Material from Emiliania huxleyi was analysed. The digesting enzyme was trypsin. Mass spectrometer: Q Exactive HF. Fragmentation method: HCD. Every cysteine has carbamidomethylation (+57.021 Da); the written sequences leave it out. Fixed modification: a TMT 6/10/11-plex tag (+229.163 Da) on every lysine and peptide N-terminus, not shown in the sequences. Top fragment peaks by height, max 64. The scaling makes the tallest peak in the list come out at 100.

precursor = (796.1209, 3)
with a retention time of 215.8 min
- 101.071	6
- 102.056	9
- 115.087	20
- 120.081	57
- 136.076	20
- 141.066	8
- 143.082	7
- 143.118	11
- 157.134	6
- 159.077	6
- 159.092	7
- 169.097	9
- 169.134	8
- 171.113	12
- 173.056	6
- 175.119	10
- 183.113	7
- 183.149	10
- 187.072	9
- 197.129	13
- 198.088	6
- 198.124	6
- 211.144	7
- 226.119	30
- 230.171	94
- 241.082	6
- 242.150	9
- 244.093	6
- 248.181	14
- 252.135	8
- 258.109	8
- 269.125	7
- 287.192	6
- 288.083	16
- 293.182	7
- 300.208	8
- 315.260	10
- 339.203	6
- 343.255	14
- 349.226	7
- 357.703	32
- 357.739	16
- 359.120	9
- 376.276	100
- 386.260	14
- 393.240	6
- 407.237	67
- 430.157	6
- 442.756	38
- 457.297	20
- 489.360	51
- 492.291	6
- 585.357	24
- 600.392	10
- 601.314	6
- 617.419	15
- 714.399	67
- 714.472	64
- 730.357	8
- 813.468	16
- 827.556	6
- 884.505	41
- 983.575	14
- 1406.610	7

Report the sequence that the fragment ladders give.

A neutral mass of 2385.341 Da follows from the precursor at m/z 796.1209 with charge 3+.

y ladder, starting at 19.018 for water plus a proton, read from the C-terminus:
y1 376.276: +357.258 = K(+229.16)
y2 489.360: +113.084 = L/I
y3 617.419: +128.059 = Q
y4 714.472: +97.053 = P
y5 827.556: +113.084 = L/I
Subtract the last y ion from the whole peptide (MH+): 1558.79 = a gap, not read here

From the N-terminus, the b series, with one proton (1.007) as its origin:
b1 287.192: +286.185 = G with the terminal +229.16
b2 386.260: +99.068 = V
b3 457.297: +71.037 = A
b4 585.357: +128.060 = Q
b5 714.399: +129.042 = E
b6 813.468: +99.069 = V
b7 884.505: +71.037 = A
b8 983.575: +99.070 = V

Joining the ladders at b 983.575 and y 827.556: 576.22 = a gap, not read here

That gives GVAQEVAV<576.22>LPQLK; these steps do not settle the rest. Mass does not tell L from I, so L stands for either.

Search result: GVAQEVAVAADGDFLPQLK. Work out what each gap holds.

576.22: AADGDF, 576.218 by calculation
Calculated mass 2385.331 Da; observed 2385.341 Da.

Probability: 99%
Peak labels:
- y1, 376.276
- y2, 489.360
- y3, 617.419
- y4, 714.472
- y4^2+, 357.739
- y5, 827.556
- b1, 287.192
- b2, 386.260
- b3, 457.297
- b4, 585.357
- b5, 714.399
- b6, 813.468
- b7, 884.505
- b8, 983.575
- y3-17, 600.392
- y4-17^2+, 349.226
- internal AA-28, 115.087
- internal AA, 143.082
- internal VA-28, 143.118
- internal AD-28, 159.077
- internal VA, 171.113
- internal DG, 173.056
- internal LP-28, 183.149
- internal AD, 187.072
- internal PQ-28, 198.124
- internal LP, 211.144
- internal PQ, 226.119
- internal QL, 242.150
- internal ADG, 244.093
- internal QE, 258.109
- internal DGD, 288.083
- internal LPQ, 339.203
- internal ADGD, 359.120
- imm. Q, 101.071
- imm. E, 102.056
- imm. F, 120.081
- intact tag, 230.171